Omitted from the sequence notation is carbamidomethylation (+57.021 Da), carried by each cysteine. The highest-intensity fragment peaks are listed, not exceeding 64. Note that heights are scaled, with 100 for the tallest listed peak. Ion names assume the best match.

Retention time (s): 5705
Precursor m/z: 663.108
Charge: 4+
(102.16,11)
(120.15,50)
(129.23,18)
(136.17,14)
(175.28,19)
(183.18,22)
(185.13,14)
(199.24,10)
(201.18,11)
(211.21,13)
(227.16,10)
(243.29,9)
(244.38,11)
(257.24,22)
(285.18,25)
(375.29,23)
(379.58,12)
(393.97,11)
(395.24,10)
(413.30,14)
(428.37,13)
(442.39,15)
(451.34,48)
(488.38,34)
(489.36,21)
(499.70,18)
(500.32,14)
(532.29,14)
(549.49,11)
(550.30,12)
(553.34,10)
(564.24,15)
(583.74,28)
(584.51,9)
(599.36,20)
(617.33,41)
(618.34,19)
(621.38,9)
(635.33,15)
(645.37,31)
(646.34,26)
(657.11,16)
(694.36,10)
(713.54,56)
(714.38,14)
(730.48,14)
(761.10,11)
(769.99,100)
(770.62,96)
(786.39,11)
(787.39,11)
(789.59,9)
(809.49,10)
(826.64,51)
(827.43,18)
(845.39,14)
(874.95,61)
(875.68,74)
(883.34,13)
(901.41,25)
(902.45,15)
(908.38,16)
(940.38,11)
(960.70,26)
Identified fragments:
175.28 → y_1+
375.29 → y_3+
488.38 → y_4+
617.33 → y_5+
730.48 → y_6+
657.11 → y_11++
713.54 → y_12++
769.99 → y_13++
826.64 → y_14++
874.95 → y_15++
285.18 → b_2+
413.30 → b_3+
786.39 → b_6+
393.97 → b_6++
901.41 → b_7+
451.34 → b_7++
599.36 → y_5-H2O+
395.24 → b_3-H2O+
621.38 → b_5-H2O+
257.24 → y_2-NH3+ or a_2+
845.39 → y_7+ or b_14++
960.70 → b_16++ or y_8+
120.15 → imm. F
618.34 → y_5+ iso1
902.45 → b_7+ iso1
Possible peptides:
1. [+26.0157]-EEKPEFDPILLRPVDDLELTVR (confidence 80%)

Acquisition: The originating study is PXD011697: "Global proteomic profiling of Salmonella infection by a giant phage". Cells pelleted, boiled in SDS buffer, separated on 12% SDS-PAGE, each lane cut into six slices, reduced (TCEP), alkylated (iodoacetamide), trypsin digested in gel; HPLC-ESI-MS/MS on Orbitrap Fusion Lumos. Conditions of this sample: organism: Salmonella enterica serovar Typhimurium; material: cells; medium: M9CA medium with glucose. The peptides result from digestion with trypsin. Recorded on Orbitrap Fusion Lumos. Fragment masses are of low resolution, good to about 0.5 m/z.